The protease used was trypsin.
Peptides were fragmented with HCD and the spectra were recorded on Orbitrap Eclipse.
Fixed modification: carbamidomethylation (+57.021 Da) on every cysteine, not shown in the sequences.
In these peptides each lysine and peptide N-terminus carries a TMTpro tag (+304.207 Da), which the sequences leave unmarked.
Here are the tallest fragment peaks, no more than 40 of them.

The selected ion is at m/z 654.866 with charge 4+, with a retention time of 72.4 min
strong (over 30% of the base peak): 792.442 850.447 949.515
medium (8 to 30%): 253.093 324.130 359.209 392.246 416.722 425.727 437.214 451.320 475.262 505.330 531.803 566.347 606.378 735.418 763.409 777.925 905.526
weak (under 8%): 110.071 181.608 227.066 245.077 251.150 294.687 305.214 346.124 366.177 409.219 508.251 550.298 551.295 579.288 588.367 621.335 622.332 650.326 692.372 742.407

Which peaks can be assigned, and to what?
451.320 → y1+
566.347 → y2+
792.442 → y4+
905.526 → y5+
742.407 → y11++
777.925 → y12++
392.246 → b1+
505.330 → b2+
606.378 → b3+
735.418 → b4+
850.447 → b5+
949.515 → b6+
588.367 → b3-H2O+
227.066 → int. ED-H2O
245.077 → int. ED
251.150 → int. HL
253.093 → int. DH
324.130 → int. ADH
346.124 → int. TED
366.177 → int. DHL
437.214 → int. LADH
110.071 → imm. H
305.214 → cleaved tag

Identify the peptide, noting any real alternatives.
SLTEDVLAAALADHLPEDK (99%)

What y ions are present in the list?
y1, y2, y4, y5, y11 and y12.

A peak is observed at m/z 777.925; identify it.
m/z 777.925 represents y12++, namely the last 12 residues (AAALADHLPEDK), charge 2+.